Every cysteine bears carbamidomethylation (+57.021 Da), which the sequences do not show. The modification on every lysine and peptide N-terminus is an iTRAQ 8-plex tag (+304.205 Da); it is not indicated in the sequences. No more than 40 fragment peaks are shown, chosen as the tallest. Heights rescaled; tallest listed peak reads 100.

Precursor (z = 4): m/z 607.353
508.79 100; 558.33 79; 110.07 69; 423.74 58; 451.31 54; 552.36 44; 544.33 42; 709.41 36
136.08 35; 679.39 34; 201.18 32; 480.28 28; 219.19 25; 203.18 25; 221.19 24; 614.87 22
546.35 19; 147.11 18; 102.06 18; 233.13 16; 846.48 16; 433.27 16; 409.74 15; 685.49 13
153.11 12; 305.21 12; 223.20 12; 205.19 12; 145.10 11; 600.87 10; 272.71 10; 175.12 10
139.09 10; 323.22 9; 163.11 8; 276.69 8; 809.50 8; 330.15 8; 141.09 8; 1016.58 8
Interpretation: QLYHLGVIEPYSGLTK [firm]
PTMs: only the fixed ones | Matched intensity: 67% | Bond coverage: 12 of 15 | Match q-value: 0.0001 | Observed mass: 2425.383 Da | Order not shown by the fragments: P10-Y11, S12-L14
Peak labels:
m/z 102.06: imm(E)
m/z 110.07: imm(H)
m/z 136.08: imm(Y)
m/z 276.69: y2++
m/z 305.21: cleaved tag
m/z 423.74: b4++
m/z 433.27: b1+
m/z 451.31: y1+
m/z 480.28: b5++
m/z 508.79: b6++
m/z 546.35: b2+
m/z 552.36: y2+
m/z 558.33: b7++
m/z 614.87: b8++
m/z 679.39: b9++
m/z 709.41: b3+
m/z 809.50: y5+
m/z 846.48: b4+
m/z 1016.58: b6+

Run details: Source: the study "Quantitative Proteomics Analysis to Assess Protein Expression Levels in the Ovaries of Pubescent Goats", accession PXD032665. The sample was prepared from Capra hircus. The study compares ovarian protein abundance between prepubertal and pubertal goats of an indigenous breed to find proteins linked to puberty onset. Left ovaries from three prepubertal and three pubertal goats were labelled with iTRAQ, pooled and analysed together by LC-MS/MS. Sample conditions: strain: Anhui white goat; material: ovary; itraq mix: prepubertal and pubertal ovaries. The digestion used trypsin. Analysis was carried out on Q Exactive HF.